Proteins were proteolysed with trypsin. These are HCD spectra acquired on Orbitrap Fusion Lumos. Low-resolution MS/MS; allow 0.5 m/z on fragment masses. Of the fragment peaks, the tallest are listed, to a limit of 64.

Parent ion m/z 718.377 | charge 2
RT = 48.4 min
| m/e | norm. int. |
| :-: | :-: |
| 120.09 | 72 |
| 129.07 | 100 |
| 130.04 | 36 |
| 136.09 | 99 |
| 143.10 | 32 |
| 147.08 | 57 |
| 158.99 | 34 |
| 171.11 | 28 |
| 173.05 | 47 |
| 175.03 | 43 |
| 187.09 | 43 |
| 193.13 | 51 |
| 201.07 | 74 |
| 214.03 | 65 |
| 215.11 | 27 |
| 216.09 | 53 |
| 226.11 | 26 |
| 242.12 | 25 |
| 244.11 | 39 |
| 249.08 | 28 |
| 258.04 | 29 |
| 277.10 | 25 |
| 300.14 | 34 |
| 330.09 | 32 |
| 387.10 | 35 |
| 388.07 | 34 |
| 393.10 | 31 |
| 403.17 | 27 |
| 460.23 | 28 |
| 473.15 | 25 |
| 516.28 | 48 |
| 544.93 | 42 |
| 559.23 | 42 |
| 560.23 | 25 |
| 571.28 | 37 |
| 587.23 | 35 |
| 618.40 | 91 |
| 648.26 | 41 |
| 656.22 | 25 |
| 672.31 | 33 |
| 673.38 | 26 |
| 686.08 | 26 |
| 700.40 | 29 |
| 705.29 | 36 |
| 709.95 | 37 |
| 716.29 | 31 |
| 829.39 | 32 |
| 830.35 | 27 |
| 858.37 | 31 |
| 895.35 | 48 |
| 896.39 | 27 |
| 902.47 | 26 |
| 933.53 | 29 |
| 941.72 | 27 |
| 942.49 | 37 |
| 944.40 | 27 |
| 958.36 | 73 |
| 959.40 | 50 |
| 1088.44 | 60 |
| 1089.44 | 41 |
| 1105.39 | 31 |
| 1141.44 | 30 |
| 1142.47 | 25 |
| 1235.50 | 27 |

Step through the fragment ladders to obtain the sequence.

The uncharged mass of the precursor at m/z 718.377 (2+) is 1434.739 Da.

Beginning at water plus a proton (19.018), read the y ions from the C-terminus:
y1 147.08: +128.06 = K/Q
y3 403.17: +256.09 = a mass that would fit K/Q + K/Q
y4 516.28: +113.11 = L/I
y5 587.23: +70.95 = A
y6 716.29: +129.06 = E
y7 829.39: +113.10 = L/I
y8 944.40: +115.01 = D
y10 1088.44: +144.04 = a gap that could be G + S
y11 1235.50: +147.06 = F
Whole peptide (MH+) minus the last y ion: 200.25 = a gap that could be A + E, or L/I + S, or T + V

These steps get as far as <200.25>F<144.04>DLEAL<256.09>(K/Q), leaving the gaps open. L is written for L/I.

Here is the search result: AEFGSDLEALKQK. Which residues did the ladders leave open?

The gap of 200.25 is AE, calculated 200.080.
The gap of 144.04 is GS, calculated 144.053.
The gap of 256.09 is KQ, calculated 256.154.
The whole peptide comes to 1434.735 Da, against 1434.739 measured.

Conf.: 0.99
Assigned peaks: immonium F (120.09); y1-H2O (129.07); y1 (147.08); a2 (173.05); b2 (201.07); y2-NH3 (258.04); b3-H2O (330.09); b4-H2O (387.10); y3 (403.17); y8^2 (473.15); y4 (516.28); y10^2 (544.93); y5 (587.23); y11^2 (618.40); y6 (716.29); y7 (829.39); b9-H2O (902.47); y8 (944.40); y10 (1088.44); y10+i (1089.44); y11 (1235.50)